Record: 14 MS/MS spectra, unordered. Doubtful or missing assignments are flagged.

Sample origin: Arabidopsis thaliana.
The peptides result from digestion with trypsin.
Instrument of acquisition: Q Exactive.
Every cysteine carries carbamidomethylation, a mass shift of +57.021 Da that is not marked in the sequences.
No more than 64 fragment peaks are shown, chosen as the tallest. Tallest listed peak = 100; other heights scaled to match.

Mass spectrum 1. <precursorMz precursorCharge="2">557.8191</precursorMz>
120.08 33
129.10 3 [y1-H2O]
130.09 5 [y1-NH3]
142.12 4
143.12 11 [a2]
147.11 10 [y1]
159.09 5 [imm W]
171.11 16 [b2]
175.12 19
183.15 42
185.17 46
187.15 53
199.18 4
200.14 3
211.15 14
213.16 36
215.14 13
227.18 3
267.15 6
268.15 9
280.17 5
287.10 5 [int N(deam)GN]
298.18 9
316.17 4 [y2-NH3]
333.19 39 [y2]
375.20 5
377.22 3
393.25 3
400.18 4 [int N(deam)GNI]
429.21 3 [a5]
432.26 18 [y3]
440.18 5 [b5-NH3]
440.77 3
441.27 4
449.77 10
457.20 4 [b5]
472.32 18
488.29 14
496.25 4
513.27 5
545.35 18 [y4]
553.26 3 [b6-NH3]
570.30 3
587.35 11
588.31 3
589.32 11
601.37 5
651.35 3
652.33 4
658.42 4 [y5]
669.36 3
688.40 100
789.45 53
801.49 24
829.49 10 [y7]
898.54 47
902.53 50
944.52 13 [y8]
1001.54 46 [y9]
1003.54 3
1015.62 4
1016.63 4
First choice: LGN(deam)GNILVWK [firm, 99%]
Bond coverage: 8 of 9

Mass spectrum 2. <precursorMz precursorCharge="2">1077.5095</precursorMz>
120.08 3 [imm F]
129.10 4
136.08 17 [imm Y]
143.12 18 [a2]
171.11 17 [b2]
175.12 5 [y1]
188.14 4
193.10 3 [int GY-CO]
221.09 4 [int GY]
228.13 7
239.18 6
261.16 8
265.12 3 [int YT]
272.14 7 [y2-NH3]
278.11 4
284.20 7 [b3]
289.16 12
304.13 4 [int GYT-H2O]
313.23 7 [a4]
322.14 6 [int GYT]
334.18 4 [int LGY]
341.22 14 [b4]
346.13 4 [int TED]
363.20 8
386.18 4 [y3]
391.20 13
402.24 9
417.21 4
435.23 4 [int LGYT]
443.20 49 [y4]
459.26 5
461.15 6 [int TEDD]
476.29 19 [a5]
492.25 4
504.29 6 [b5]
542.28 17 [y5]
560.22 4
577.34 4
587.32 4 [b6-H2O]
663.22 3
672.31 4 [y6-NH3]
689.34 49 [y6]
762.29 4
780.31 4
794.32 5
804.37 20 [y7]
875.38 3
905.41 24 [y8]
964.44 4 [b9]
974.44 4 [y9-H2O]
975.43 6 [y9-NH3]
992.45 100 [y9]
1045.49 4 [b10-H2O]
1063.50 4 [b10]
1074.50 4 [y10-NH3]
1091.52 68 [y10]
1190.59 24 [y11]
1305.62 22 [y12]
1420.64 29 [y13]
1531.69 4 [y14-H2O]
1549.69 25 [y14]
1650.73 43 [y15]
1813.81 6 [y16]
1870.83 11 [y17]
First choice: GILGYTEDDVVSTDFVGD(-h2o)NR [good, 90%]
Bond coverage: 17 of 19

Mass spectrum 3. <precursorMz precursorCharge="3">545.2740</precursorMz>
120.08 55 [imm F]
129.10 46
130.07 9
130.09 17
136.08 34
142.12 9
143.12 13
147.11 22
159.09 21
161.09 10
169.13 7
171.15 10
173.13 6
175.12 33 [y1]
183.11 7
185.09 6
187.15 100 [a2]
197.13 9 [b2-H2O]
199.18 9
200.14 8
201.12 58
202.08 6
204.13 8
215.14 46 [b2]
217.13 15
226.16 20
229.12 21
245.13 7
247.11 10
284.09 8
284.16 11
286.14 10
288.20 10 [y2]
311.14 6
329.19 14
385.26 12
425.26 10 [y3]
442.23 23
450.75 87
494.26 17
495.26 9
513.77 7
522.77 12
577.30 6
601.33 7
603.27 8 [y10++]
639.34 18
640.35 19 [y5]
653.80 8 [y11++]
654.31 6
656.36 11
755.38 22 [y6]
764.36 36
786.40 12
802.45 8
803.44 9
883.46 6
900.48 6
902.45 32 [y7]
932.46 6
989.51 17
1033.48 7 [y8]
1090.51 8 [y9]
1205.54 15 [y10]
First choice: TLITN(deam)GMFDNTHIR [firm, 99%]
Bond coverage: 11 of 13

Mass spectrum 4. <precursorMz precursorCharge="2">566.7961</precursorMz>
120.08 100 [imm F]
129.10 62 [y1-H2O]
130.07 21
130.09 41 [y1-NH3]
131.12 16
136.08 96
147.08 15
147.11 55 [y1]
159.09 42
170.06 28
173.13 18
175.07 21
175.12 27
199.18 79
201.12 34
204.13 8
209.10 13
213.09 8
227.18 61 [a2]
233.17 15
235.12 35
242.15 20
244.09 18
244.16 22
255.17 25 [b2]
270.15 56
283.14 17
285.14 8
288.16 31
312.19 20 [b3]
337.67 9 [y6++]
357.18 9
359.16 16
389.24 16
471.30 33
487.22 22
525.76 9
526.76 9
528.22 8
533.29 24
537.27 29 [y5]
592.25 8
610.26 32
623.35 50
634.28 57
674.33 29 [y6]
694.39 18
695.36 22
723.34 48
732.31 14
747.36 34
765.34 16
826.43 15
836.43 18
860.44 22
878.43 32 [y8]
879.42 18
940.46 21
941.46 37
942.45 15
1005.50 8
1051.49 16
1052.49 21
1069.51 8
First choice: (fo)-IIGFHGFADK [good, 85%]
Bond coverage: 5 of 9

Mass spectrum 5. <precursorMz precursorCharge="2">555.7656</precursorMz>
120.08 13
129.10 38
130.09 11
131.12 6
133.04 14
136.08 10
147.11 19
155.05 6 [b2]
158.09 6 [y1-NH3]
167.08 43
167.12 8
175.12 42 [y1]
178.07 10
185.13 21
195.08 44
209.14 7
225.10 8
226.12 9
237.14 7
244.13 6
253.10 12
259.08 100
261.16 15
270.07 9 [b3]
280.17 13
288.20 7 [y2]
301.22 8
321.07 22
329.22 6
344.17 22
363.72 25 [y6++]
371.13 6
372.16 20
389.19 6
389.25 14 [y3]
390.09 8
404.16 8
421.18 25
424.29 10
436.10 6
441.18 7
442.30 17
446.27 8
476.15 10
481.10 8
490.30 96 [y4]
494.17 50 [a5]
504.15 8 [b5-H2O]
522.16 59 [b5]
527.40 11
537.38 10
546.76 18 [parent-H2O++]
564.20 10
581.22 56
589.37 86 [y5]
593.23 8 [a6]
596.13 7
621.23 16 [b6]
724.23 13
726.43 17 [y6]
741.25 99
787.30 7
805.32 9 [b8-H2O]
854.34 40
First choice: GN(-nh3)DDHVTTIR [fair, 70%]

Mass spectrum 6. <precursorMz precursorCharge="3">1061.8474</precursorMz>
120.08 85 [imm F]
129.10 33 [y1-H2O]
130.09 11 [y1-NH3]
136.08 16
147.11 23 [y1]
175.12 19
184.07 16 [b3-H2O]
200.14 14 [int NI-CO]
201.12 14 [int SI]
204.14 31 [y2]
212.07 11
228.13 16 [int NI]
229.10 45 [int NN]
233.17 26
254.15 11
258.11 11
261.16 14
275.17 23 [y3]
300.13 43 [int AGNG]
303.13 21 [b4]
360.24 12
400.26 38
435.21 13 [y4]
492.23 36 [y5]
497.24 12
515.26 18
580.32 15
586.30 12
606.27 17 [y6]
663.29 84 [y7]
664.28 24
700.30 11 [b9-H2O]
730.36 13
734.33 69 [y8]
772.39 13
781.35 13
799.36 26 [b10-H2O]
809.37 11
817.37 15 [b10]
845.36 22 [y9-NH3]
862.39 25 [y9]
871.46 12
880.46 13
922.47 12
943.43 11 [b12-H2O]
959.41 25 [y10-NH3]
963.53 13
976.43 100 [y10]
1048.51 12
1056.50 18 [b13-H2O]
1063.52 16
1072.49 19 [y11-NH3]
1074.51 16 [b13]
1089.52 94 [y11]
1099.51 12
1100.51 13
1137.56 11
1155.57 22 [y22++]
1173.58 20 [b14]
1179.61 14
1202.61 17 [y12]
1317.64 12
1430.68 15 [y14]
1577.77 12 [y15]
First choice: GSGTP(ox)TGGSVGSIVTQGFFNNIINQAGNGCAGK [fair, 70%]

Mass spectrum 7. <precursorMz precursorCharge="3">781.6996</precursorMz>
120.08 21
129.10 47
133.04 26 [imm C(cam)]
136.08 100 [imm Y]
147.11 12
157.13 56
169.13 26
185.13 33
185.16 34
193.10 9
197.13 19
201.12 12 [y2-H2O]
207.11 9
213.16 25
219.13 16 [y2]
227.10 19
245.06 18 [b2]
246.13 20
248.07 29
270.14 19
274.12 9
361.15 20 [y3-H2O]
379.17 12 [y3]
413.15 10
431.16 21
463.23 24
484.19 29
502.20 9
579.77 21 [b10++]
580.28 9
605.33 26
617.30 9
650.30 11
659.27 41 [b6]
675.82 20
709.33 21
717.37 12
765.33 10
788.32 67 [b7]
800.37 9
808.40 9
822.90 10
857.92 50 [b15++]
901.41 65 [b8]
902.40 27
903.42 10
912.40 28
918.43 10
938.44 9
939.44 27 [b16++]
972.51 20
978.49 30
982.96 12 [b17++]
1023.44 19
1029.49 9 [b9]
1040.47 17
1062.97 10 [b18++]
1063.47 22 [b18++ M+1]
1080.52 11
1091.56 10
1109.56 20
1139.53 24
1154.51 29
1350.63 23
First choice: M(ox)D(-h2o)LTAEELKEEKDLAYSCLS [fair, 80%]

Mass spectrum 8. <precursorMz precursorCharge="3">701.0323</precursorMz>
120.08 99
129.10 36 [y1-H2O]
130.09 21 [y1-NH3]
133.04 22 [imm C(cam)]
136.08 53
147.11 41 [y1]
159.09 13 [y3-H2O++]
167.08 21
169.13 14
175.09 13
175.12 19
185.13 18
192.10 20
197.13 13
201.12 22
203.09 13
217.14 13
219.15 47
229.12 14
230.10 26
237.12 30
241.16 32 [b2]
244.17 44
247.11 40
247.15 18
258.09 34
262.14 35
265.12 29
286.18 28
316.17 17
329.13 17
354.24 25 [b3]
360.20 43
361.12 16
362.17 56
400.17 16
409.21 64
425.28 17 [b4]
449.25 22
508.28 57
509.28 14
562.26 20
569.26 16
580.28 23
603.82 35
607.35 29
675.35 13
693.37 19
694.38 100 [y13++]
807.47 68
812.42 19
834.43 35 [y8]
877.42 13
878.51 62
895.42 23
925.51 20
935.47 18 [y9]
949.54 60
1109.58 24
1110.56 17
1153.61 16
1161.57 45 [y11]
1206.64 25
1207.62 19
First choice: (fo)-VILAECILPETPDSSLSTK [speculative, 35%]

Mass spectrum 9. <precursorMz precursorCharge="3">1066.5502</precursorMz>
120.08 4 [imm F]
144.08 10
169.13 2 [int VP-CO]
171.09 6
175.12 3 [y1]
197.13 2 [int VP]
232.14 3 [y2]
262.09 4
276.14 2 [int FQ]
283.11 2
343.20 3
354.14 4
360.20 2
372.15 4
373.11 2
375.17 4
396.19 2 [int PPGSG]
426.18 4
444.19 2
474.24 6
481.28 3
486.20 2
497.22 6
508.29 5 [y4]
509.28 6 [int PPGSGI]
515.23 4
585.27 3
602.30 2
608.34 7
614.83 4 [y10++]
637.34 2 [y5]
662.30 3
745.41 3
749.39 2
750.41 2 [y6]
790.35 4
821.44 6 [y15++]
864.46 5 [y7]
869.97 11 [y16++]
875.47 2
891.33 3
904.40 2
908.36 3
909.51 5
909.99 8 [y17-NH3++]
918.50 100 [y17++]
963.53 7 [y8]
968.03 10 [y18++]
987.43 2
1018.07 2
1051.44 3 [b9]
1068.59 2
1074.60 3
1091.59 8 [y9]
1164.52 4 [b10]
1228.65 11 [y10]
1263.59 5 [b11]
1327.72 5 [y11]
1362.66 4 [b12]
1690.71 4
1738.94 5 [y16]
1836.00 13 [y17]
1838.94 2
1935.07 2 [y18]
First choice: (fo)-WGSTAFQNMLVVPPGSGIVHQVNLEYLGR [tentative, 50%] / WGS(fo)TAFQNMLVVPPGSGIVHQVNLEYLGR [speculative, 20%] / WGST(fo)AFQNMLVVPPGSGIVHQVNLEYLGR [speculative, 5%]

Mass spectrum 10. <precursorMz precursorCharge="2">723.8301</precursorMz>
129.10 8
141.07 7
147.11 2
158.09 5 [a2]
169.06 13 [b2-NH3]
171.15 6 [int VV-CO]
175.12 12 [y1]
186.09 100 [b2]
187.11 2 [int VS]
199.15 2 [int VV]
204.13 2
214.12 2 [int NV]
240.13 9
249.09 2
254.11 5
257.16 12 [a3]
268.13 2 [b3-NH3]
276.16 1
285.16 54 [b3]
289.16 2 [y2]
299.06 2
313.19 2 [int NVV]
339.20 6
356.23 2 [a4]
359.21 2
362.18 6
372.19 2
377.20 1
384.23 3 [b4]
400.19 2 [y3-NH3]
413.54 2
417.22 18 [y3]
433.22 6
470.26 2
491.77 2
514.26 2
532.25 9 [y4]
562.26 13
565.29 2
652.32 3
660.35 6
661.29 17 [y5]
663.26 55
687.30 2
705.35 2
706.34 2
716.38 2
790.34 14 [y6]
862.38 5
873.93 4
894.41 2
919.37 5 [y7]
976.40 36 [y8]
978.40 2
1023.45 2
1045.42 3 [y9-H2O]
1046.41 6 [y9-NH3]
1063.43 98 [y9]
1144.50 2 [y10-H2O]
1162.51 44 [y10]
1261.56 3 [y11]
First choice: ANVVSGEEEDQNR [firm, 99%]
Bond coverage: 11 of 12; Protein's organism: Arabidopsis thaliana

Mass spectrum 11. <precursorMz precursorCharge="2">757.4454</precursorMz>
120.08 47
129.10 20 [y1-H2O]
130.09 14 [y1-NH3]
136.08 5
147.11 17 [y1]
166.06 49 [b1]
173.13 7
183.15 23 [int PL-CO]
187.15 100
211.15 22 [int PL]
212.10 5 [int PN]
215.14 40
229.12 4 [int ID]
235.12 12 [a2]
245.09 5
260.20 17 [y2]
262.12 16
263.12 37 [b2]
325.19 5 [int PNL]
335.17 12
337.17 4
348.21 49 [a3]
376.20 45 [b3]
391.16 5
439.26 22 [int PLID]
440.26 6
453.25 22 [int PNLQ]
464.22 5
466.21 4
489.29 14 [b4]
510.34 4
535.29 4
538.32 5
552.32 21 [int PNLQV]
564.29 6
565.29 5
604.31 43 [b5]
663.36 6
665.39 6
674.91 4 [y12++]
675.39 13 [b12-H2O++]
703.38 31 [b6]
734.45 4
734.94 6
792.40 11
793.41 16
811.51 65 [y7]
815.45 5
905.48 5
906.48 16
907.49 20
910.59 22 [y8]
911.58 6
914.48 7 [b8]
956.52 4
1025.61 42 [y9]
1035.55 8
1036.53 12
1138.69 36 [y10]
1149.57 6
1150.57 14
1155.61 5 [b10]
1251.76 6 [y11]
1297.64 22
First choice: (fo)-HPLIDVPNLQVIK [good, 85%]
Bond coverage: 10 of 12

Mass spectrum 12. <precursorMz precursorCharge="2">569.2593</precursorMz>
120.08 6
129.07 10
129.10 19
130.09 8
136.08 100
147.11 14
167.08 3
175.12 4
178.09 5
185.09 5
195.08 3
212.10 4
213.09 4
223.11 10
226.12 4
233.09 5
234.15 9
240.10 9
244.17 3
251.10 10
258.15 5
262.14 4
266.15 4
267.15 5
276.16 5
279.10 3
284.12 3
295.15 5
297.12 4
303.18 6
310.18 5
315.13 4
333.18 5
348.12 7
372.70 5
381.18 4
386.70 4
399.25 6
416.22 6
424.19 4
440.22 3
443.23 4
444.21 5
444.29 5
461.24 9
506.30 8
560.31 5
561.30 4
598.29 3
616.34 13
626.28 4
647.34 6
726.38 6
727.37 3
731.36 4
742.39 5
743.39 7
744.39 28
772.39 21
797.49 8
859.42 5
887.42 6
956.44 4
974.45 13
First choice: no reliable match

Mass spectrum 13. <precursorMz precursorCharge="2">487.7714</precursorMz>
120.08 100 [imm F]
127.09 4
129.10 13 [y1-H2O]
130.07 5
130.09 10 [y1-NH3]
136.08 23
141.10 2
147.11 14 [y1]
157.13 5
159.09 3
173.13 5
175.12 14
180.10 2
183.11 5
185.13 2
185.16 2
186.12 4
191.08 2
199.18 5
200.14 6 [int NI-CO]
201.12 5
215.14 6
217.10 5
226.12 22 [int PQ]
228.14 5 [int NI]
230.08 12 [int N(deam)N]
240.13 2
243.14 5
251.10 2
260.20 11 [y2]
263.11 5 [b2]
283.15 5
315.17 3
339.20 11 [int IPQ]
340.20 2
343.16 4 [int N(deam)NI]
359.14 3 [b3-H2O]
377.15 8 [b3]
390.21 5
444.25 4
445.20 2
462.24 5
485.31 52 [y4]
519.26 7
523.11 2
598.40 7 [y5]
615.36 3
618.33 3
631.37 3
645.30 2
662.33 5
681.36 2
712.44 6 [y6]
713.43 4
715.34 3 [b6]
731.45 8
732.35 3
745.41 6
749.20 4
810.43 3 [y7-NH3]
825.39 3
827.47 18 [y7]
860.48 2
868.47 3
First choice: FN(deam)NIPQIK [firm, 98%]
Bond coverage: 6 of 7

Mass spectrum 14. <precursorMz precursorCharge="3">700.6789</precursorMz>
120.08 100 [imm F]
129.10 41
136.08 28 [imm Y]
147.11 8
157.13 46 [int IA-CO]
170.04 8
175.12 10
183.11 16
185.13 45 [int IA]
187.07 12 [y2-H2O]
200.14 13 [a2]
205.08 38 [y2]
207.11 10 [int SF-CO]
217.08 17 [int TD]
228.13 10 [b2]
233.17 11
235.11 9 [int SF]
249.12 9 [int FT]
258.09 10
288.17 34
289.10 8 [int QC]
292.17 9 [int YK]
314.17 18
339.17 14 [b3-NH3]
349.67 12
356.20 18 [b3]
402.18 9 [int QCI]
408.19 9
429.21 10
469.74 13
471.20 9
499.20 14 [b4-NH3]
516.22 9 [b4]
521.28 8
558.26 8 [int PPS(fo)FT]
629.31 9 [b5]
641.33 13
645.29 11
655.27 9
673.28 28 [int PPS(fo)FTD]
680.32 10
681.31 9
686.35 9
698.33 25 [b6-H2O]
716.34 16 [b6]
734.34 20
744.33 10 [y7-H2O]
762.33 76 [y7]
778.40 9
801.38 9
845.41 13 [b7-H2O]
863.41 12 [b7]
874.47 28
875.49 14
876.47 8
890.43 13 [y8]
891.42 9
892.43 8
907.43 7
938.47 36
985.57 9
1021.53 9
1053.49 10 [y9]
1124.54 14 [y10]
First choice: QVQCISFIAYKPPS(fo)FTDA [fair, 65%] / QVQCISFIAYKPPSFT(fo)DA [speculative, 20%]